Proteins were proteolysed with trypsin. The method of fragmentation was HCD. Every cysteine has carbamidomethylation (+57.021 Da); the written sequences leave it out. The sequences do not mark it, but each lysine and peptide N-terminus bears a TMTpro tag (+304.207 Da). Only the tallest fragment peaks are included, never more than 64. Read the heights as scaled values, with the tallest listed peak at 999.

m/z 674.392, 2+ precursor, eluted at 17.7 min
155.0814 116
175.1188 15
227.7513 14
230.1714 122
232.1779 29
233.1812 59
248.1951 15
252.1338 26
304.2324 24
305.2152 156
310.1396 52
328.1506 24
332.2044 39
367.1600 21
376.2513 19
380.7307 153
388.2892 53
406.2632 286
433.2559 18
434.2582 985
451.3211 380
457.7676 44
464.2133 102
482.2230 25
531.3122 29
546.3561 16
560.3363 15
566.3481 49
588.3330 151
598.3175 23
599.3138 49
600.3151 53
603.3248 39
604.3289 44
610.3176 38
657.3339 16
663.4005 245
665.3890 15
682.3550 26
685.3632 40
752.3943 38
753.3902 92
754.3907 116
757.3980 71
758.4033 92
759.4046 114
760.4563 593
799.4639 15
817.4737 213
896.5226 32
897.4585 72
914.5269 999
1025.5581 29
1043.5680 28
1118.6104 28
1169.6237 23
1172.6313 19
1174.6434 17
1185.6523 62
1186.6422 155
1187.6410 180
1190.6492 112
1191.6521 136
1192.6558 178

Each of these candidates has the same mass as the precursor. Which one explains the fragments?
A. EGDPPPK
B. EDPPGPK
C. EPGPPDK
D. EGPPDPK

The peptide is EPGPPDK (C). b and y ions matched: 5 for A, 5 for B, 12 for C and 9 for D.

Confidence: 99%
Matched peaks:
y1 451.3211
y2 566.3481
y3 663.4005
y4 760.4563
y4 2+ 380.7307
y5 817.4737
y6 914.5269
y6 2+ 457.7676
b1 434.2582
b2 531.3122
b3 588.3330
b6 897.4585
y5-H2O 799.4639
y6-H2O 896.5226
a1 406.2632
a3 560.3363
precursor-H2O 2+ 665.3890
internal PG 155.0814
internal PGP 252.1338
internal PPD 310.1396
internal GPPD 367.1600
internal PGPPD 464.2133
intact tag 305.2152